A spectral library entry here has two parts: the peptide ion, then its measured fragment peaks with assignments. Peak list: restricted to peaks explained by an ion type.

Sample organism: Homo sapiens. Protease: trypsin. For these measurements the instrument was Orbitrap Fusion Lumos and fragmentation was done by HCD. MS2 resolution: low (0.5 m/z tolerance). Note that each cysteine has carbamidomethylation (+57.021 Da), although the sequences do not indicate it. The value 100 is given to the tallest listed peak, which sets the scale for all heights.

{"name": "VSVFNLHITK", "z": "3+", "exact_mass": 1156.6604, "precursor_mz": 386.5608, "x": [159.07,120.12,872.44,187.13,725.42,873.46,498.25,726.40,611.40,248.13,361.20,147.14,110.10,436.91,130.13,129.16,708.34,612.34,499.27], "intensity": [100,44,33,27,20,16,14,12,10,10,9,9,9,8,6,6,5,5,4], "label": ["a2","imm(F)","y7","b2","y6","y7 13C","y4","y6 13C","y5","y2","y3","y1","imm(H)","y7 2+","y1-NH3","y1-H2O","y6-NH3","y5 13C","y4 13C"]}
Posterior probability: 99%

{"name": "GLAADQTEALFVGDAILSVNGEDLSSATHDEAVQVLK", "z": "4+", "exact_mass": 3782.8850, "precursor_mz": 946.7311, "x": [1050.27,1106.78,957.23,970.45,1117.53,1006.67,1459.68,1139.55,1384.65,971.38,1460.62,1385.61,1118.57,260.16,608.96,242.10,487.26,359.20,1216.58,857.36,1297.65,1097.75,1298.61,1038.51,786.29,244.12,1140.57], "intensity": [100,96,61,47,44,37,29,27,26,26,25,24,24,24,23,23,22,19,19,18,18,17,17,16,16,15,15], "label": ["y20 2+","y21 2+","y18 2+","b10","b11","y19 2+","b15","y10","y13","b10 13C","b15 13C","y13 13C","b11 13C","y2","b12 2+","b3","y4","y3","b12","b9","y12","y21-H2O 2+","y12 13C","y9","b8","y4 2+","y10 13C"]}
Posterior probability: 99%

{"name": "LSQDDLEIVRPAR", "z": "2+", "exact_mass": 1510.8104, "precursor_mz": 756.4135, "x": [477.41,534.91,747.54,343.18,175.07,700.04,581.27,1169.60,482.27,823.48,694.42,1166.59,1337.61,356.24,711.41,559.28,953.57,656.35,1051.60,1309.67,1338.66,936.58,1170.56,598.34], "intensity": [100,59,46,38,23,20,19,19,17,17,17,16,13,11,11,10,10,10,9,9,9,8,8,8], "label": ["y8 2+","y9 2+","parent-H2O 2+","y3","y1","y12 2+","y5-NH3","b10","y4-NH3","y7-NH3","y6-NH3","y10-NH3","b12","y6 2+","y6","b5","y8","y11 2+","y9-NH3","a12","b12 13C","y8-NH3","b10 13C","y5"]}
Posterior probability: 99%

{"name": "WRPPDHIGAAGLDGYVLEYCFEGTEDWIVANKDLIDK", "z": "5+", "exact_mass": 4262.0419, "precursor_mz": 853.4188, "x": [804.13,722.52,974.60,1158.72,997.22,1077.18,859.22,910.11,1223.24,1015.53,923.61,693.97,916.47,845.30,262.10,1128.58,1016.52,1314.66,1279.80,326.17,636.38,343.14], "intensity": [100,69,38,37,36,33,28,24,22,21,20,17,17,17,13,11,11,10,10,9,9,9], "label": ["b15 2+","b14 2+","b18 2+","y19 2+ or b11","y17 2+","y18 2+","y15 2+","b17 2+","y20 2+","y9","y16 2+","b13 2+","y8","y7","y2","y10","y9 13C","y11","y21 2+","b2-NH3","b12 2+","b2"]}
Posterior probability: 99%